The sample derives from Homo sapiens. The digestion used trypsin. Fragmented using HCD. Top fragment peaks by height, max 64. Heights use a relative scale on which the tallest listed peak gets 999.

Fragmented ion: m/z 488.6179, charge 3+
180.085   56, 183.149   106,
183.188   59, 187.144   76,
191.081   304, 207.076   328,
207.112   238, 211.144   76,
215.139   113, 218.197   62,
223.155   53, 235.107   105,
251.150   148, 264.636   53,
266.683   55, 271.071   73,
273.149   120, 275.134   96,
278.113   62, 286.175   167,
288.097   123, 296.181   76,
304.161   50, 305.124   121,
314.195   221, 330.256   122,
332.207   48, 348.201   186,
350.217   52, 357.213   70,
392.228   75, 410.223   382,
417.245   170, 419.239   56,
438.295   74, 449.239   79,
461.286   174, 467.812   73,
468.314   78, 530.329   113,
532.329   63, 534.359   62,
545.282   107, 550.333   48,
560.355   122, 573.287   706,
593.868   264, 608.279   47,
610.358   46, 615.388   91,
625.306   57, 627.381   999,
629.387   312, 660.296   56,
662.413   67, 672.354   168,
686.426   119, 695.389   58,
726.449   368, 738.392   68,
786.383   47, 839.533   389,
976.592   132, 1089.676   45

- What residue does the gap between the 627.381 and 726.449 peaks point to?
  Observed difference: 99.068. Matching residue: valine (V). Residue mass: 99.068.

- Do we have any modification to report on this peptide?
  Yes, the peptide is modified: carbamylation on the N-terminus.

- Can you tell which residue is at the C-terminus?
  It is arginine (R).

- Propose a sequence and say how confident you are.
  (carb)-YAPLHLVPLIER
Conf.: very high, 99%

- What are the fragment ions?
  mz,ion
627.381,y5
839.533,y7
726.449,y6
207.076,b1
629.387,y11++
593.868,y10++
314.195,y5++
348.201,internal PLH
461.286,internal PLHL
417.245,y3
251.150,internal LH
976.592,y8
560.355,internal PLHLV
530.329,y4
183.149,internal PL-CO
211.144,internal PL
738.392,b6
278.113,b2
625.306,b5
419.239,internal APLH
223.155,internal LH-CO
350.217,internal HLV
304.161,y2
610.358,y5-NH3
1089.676,y9

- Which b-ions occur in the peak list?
  b1, b2, b5 and b6.